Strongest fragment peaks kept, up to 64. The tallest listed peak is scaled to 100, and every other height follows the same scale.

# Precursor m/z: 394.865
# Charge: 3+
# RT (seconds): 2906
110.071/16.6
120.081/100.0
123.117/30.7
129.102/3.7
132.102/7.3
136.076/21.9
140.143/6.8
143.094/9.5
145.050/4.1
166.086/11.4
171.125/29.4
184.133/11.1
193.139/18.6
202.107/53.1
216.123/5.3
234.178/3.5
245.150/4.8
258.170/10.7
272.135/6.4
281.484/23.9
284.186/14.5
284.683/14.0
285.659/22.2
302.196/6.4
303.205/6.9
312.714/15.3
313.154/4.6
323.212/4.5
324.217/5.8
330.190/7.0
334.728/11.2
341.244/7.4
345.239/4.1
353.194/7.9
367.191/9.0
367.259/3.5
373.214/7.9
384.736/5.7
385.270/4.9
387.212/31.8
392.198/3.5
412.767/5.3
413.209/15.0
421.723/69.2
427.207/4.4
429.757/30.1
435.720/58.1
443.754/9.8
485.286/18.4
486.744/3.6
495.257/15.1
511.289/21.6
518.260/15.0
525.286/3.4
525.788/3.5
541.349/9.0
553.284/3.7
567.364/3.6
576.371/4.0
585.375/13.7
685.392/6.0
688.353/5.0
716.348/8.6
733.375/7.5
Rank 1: RDAARYHFF
Estimated confidence: confident, 99%
Modified residues: none
Molecular formula: C55H75N17O13
Backbone bonds with an ion: 5 of 8
Protein's organism: Homo sapiens
Stretches of unproven order: R1-D2, A3-R5
Matched peaks: 110.071 [immonium H]; 120.081 [immonium F]; 136.076 [immonium Y]; 166.086 [y1]; 272.135 [b2]; 285.659 [b5²⁺]; 313.154 [y2]; 367.191 [b6²⁺]; 427.207 [b7-NH3²⁺]; 435.720 [b7²⁺]; 553.284 [b5-NH3]; 716.348 [b6-NH3]; 733.375 [b6]

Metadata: The biological material was derived from Homo sapiens. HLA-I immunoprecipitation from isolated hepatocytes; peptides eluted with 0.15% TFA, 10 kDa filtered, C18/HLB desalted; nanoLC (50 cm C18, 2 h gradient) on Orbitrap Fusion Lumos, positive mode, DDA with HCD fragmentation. The sample: extract: HLA-I bound peptides (immunoprecipitation). No protease digestion was performed before the peptides were measured. For these measurements the instrument was Orbitrap Fusion Lumos and fragmentation was done by HCD.